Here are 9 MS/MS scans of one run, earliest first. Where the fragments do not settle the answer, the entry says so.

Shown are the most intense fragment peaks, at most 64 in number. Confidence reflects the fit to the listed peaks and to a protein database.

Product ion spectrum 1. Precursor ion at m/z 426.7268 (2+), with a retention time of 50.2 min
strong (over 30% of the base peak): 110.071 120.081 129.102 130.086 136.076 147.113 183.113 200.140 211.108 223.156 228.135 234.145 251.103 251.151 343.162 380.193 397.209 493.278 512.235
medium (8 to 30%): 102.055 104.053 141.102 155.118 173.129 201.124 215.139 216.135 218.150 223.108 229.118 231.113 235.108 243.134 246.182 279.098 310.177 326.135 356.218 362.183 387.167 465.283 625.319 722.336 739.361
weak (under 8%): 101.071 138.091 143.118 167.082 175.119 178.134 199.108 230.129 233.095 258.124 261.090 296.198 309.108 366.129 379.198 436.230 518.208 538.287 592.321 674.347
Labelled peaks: y1-H2O at 129.10, y1-NH3 at 130.09, Imm-Y at 136.08, y1 at 147.11, a2 at 200.14, LD-CO internal at 201.12, b2-NH3 at 211.11, y2-H2O at 216.14, YS-CO internal at 223.11, b2 at 228.14, LD internal at 229.12, YS-H2O internal at 233.10, y2 at 234.15, YS internal at 251.10, DY internal at 279.10, NLD internal at 343.16, DYS internal at 366.13, y3-H2O at 379.20, y3 at 397.21, y4 at 512.24, y5 at 625.32, y6-NH3 at 722.34, y6 at 739.36
Candidate: INLDYSK
Confidence in the match: favoured
Other contenders: LNIDYSK - outside chance

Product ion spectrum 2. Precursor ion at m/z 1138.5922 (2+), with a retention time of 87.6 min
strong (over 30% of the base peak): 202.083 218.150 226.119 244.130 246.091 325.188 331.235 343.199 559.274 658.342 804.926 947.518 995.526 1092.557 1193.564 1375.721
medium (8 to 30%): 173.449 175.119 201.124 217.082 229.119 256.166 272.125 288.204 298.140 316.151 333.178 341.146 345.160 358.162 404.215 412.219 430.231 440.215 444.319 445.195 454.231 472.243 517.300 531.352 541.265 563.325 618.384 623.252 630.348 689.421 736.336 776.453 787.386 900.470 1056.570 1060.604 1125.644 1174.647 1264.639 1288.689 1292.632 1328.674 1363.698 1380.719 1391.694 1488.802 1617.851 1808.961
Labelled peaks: none made
Candidate: unassigned
A peptide near this m/z would explain some peaks: DKVSEVELSNNIGNSASSLLAK/2 at m/z 1138.09, with y2 at 218.15, b2 at 244.13, y3 at 331.24, b3 at 343.20, b4 at 430.23, y4 at 444.32, y5 at 531.35, b5 at 559.27, y6 at 618.38, b6 at 658.34, y7 at 689.42, y8 at 776.45, b7 at 787.39, b8 at 900.47, y10 at 947.52, y11 at 1060.60, y12 at 1174.65, y13 at 1288.69, b12 at 1328.67, y14 at 1375.72, y15 at 1488.80, y16 at 1617.85

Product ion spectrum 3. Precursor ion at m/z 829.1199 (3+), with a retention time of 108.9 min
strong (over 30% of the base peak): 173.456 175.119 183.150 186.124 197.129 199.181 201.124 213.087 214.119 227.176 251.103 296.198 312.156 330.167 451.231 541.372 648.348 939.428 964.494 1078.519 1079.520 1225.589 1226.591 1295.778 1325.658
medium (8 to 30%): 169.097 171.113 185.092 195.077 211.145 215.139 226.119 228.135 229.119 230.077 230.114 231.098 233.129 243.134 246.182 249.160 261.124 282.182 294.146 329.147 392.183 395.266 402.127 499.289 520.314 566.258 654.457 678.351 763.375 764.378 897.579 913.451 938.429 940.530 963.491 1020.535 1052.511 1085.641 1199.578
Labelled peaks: a2 at 186.12, b2 at 214.12, y2 at 246.18, b3 at 329.15, y5 at 541.37, y6 at 654.46, y9 at 897.58, y11 at 1085.64, y13 at 1295.78
Candidate: VNDGDYIDIGKPLGMGSVLPVVVK
Confidence in the match: probable

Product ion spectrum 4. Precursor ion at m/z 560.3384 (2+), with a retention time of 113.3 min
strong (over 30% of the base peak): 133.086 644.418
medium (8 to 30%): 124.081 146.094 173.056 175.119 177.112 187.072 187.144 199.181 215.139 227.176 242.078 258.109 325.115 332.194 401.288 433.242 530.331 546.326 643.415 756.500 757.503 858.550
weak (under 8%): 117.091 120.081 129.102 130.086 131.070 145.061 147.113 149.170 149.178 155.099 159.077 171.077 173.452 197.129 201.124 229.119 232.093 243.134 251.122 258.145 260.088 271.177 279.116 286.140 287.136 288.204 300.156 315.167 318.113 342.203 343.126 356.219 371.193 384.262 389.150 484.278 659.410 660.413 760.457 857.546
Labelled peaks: none made
Candidate: no reliable match
A peptide near this m/z would explain some peaks: DGSTLLELLR/2 at m/z 558.82, with b2 at 173.06, y1 at 175.12, b3 at 260.09, y2 at 288.20, y3 at 401.29, y4 at 530.33, y5 at 643.42, y6 at 756.50, y7 at 857.55

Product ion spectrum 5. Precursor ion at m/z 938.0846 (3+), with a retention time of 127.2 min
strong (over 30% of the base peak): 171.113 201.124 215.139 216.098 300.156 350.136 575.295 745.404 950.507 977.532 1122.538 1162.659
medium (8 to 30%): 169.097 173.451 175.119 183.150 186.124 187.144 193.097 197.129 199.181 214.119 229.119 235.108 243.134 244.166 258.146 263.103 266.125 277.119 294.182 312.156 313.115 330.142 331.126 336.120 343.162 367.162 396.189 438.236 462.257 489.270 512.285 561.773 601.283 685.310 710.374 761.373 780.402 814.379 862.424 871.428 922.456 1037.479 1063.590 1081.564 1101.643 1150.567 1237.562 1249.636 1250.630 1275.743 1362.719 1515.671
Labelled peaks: none made
Candidate: unassigned

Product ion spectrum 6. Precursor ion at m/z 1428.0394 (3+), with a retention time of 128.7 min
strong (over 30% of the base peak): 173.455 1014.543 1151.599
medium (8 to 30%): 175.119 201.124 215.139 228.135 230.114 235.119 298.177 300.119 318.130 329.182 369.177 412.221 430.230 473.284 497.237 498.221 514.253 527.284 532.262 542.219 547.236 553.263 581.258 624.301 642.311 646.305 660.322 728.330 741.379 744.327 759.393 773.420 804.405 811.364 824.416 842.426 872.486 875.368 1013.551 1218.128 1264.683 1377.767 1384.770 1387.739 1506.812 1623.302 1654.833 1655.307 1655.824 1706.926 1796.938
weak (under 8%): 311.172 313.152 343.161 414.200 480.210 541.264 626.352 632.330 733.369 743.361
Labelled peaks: y1 at 175.12, VT internal at 201.12, IT internal at 215.14, NI internal at 228.14, TGA internal at 230.11, HP internal at 235.12, b3-H2O at 300.12, NIT-H2O internal at 311.17, b3 at 318.13, NIT internal at 329.18, DNI internal at 343.16, PDGV internal at 369.18, y4 at 473.28, PGDNI internal at 497.24, PDGVE internal at 498.22, b5-H2O at 514.25, b5 at 532.26, a7 at 632.33, b7-H2O at 642.31, b7 at 660.32, y6 at 733.37, b8-H2O at 741.38, b8 at 759.39, y7 at 804.41, b9-H2O at 842.43, y9 at 1014.54, y10 at 1151.60, y22 2+ at 1218.13, y11 at 1264.68, y12 at 1377.77, y13 at 1506.81, y30-CH4SO 2+ at 1623.30, y30 2+ at 1655.31, y15 at 1706.93
Candidate: TTDITGAVTLPDGVEMVM[Oxidation]PGDNITMTVELIHPIAMEQGLR
Confidence in the match: uncertain
Other contenders: TTDITGAVTLPDGVEM[Oxidation]VMPGDNITMTVELIHPIAMEQGLR - outside chance

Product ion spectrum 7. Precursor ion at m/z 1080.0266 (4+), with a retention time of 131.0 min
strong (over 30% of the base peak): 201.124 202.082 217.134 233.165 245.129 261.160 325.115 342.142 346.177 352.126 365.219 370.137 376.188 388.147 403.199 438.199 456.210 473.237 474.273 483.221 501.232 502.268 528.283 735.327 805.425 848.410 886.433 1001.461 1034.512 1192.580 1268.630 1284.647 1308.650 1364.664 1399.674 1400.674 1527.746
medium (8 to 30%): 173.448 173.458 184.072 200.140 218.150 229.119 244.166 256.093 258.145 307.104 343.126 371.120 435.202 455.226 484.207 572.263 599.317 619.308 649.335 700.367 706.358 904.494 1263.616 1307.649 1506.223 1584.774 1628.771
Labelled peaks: none made
Candidate: no confident match
A peptide near this m/z would explain some peaks: LFDIGEGDEVITSAYTYTASASVIYHC[Carbamidomethyl]GAK/3 at m/z 1080.18, with y2 at 218.15, b2 at 261.16, b3 at 376.19, y4 at 435.20, y5 at 572.26, y6 at 735.33, y7 at 848.41, y9 at 1034.51, y11 at 1192.58, y12 at 1263.62, y13 at 1364.66, y15 at 1628.77

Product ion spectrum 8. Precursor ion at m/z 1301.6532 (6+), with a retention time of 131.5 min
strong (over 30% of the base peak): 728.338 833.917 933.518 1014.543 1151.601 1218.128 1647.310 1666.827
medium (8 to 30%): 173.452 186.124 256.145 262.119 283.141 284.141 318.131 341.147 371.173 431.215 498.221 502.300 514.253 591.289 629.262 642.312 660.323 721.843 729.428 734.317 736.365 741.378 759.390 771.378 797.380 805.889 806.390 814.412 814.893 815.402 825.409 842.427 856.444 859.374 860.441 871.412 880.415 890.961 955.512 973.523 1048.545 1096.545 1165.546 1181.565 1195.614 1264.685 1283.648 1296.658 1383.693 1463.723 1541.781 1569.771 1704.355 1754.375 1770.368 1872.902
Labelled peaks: none made
Candidate: no peptide assigned

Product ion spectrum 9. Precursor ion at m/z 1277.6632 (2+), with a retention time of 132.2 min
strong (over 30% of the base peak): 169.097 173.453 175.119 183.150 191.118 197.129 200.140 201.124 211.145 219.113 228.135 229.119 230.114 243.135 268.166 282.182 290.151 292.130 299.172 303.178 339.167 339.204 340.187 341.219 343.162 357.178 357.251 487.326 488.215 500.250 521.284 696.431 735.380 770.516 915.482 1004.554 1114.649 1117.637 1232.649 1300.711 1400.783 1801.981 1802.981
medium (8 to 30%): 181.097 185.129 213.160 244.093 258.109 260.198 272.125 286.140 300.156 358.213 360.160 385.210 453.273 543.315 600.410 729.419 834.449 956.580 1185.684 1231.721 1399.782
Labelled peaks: y2 at 260.20, b2 at 292.13, y3 at 357.25, y5 at 543.32, y7 at 729.42, y9 at 915.48
Candidate: YQIDGVIDFAAFSLVGESVGEPLK
Confidence in the match: favoured

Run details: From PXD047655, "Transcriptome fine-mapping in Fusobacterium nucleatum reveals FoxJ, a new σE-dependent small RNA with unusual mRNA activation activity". Derived from Fusobacterium nucleatum subsp. nucleatum ATCC 23726. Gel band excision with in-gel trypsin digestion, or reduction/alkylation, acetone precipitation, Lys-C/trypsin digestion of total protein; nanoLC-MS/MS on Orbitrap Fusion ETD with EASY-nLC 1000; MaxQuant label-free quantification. Experimental condition: strain: ATCC 23726; material: cells; genome: NZ_CP028109.1. Enzyme used for proteolysis: trypsin. How were the spectra acquired? On Orbitrap Fusion, using HCD.